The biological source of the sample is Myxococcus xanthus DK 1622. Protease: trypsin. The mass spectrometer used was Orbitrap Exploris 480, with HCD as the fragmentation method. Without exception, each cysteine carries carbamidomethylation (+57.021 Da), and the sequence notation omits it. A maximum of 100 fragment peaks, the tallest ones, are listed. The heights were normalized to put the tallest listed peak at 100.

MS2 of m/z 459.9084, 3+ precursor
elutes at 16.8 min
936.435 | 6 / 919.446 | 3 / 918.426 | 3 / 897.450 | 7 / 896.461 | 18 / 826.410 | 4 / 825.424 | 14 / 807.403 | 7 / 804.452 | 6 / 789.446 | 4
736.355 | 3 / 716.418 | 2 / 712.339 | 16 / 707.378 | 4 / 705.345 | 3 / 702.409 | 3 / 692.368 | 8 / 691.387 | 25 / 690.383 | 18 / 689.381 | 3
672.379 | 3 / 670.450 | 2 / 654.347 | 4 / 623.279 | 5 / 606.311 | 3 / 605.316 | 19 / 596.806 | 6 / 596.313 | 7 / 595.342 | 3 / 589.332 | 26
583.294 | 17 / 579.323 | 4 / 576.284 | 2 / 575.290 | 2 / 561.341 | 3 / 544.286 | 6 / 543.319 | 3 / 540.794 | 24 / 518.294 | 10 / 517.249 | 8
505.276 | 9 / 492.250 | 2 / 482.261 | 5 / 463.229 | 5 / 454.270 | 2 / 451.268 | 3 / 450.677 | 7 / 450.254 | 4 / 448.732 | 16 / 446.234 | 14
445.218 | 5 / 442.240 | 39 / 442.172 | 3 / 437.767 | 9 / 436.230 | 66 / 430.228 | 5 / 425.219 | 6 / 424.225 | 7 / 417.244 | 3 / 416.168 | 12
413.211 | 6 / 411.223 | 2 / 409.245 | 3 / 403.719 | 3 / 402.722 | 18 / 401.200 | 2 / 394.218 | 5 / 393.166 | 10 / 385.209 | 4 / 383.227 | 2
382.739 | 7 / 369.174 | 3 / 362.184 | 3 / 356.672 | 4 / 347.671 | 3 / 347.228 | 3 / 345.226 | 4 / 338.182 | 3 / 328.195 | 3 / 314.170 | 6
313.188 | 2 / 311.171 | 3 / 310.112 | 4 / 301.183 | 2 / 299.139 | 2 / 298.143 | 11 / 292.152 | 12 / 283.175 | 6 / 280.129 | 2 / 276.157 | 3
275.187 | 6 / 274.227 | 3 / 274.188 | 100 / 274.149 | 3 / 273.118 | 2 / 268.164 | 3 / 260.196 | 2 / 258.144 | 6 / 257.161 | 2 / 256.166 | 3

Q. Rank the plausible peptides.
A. APEAIALEHGDVR, probability 99%

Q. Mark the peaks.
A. 274.188 = y2 | 436.230 = y12^3 | 540.794 = y10^2 | 605.316 = y11^2 | 896.461 = y8 | 583.294 = y5 | 712.339 = y6 | 448.732 = y8^2 | 825.424 = y7 | 446.234 = y4 | 292.152 = y5^2 | 298.143 = b3 | 505.276 = y9^2 | 596.313 = y11-18^2 | 807.403 = y7-18 | 596.806 = y11-17^2 | 413.211 = y7^2 | 314.170 = EAI internal | 482.261 = b5 | 385.209 = EAIA internal | 356.672 = y6^2 | 595.342 = PEAIAL internal | 347.671 = y6-18^2 | 256.166 = AIA internal | 369.174 = b4 | 280.129 = b3-18 | 257.161 = y2-17 | 411.223 = PEAI internal
Apparently also in the isolation window: GASLATLER, 2+, precursor 459.26. Ions: 417.244 = y3 | 518.294 = y4 | 589.332 = y5 | 789.446 = y7